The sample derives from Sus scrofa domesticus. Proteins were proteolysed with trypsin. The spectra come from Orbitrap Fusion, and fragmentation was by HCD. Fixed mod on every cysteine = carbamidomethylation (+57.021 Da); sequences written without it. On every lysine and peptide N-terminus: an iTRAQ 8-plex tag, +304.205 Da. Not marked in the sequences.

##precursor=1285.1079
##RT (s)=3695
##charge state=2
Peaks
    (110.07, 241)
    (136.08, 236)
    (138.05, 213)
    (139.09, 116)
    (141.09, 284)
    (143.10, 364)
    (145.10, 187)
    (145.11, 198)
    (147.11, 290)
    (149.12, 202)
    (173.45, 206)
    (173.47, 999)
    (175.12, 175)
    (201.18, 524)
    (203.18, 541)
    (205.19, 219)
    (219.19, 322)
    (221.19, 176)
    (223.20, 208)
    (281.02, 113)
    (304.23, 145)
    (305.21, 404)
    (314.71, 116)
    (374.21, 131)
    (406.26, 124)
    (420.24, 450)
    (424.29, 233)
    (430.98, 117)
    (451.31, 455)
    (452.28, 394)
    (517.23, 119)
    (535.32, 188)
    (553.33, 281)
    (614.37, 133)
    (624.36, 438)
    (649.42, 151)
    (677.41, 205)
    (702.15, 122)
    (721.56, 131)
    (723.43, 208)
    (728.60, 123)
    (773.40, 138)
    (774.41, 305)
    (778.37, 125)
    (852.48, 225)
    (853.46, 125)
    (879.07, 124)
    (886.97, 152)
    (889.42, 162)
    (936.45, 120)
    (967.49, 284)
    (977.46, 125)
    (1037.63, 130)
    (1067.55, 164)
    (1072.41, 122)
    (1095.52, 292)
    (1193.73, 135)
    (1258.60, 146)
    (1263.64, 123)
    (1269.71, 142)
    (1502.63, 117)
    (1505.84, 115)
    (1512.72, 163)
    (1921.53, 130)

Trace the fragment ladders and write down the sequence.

The precursor, m/z 1285.1079 with charge state 2+, has neutral mass 2568.201 Da.

y series, reading in from the C-terminus, initial value water plus a proton (19.018):
y1 451.31: +432.29 = K(+304.21)
y2 614.37: +163.06 = Y
y3 774.41: +160.04 = C(+57.02)
y4 889.42: +115.01 = D
What is left from the last y ion to MH+: 1679.79 = residues left unassigned

b fragments, read from the N-terminus, starting with one proton (1.007):
b1 452.28: +451.27 = F with the terminal +304.21
b2 553.33: +101.05 = T
b3 624.36: +71.03 = A
b4 723.43: +99.07 = V
b5 852.48: +129.05 = E
b6 967.49: +115.01 = D
b8 1258.60: +291.11 = a gap that could be Q + Y

Between the cleavages of b 1258.60 and y 889.42, by the precursor mass: 422.20 = residues left unassigned

Partial sequence: FTAVED[291.11 Da][422.20 Da]DCYK.

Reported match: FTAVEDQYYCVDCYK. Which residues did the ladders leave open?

Gap 291.11 -> QY (291.122)
Gap 422.20 -> YC[Carbamidomethyl]V (422.162)
Peptide mass: 2568.213 Da (calculated).

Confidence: 99%
Peak annotations: immonium Y = 136.08, cleaved tag = 305.21, a(1) = 424.29, y(1) = 451.31, b(1) = 452.28, b(2)-H2O = 535.32, b(2) = 553.33, y(2) = 614.37, b(3) = 624.36, b(4) = 723.43, y(3) = 774.41, b(5) = 852.48, y(4) = 889.42, b(6) = 967.49, b(8) = 1258.60